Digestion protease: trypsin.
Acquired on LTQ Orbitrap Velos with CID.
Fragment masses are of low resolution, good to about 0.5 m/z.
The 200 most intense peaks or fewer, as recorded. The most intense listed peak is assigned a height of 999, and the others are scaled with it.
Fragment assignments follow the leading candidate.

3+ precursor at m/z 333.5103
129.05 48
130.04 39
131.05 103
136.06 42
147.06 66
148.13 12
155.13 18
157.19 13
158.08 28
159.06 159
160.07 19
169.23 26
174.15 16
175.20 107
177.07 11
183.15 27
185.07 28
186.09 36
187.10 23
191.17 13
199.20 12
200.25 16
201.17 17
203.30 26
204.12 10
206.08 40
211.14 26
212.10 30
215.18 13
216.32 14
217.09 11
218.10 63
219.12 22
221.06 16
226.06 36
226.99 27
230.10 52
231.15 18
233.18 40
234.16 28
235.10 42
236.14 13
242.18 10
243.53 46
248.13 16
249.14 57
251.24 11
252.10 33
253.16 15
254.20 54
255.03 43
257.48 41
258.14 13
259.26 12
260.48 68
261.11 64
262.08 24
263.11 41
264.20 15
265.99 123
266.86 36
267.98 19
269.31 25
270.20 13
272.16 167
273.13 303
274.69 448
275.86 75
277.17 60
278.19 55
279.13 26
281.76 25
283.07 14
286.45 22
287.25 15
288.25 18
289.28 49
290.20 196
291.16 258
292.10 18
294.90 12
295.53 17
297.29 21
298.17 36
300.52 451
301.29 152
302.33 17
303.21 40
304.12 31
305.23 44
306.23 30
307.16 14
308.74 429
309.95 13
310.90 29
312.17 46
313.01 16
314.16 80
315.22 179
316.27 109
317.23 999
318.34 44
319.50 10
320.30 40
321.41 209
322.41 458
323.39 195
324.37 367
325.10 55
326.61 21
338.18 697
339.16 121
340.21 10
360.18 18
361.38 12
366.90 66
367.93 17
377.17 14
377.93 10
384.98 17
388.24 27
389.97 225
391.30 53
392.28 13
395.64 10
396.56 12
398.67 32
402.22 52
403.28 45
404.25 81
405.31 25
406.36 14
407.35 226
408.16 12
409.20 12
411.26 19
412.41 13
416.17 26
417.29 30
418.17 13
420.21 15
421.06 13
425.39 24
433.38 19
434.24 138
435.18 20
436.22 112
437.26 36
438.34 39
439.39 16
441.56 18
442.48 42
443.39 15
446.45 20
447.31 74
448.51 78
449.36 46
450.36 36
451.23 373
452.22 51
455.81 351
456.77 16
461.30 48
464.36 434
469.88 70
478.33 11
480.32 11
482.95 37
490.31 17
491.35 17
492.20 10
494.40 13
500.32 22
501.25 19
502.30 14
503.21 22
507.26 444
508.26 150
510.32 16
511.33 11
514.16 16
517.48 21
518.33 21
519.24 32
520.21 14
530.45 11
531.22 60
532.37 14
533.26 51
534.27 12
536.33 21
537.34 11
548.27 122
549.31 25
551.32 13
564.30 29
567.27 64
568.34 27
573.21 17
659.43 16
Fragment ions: 175.20 = y1, 338.18 = y2, 407.35 = y6²⁺, 272.16 = y6³⁺, 464.36 = y7²⁺, 186.09 = b2, 322.41 = b6-H2O²⁺, 274.69 = y4²⁺ or b5²⁺, 434.24 = y3-NH3 or b4-NH3, 451.23 = y3 or b4, 548.27 = b5 or y4, 136.06 = imm(Y)
Possible peptides:
#1 ANHQPLYR (0.99)
Theoretical neutral mass: 997.5094 Da | Matched intensity: 24% | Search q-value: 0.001 | Order not shown by the fragments: H3-L6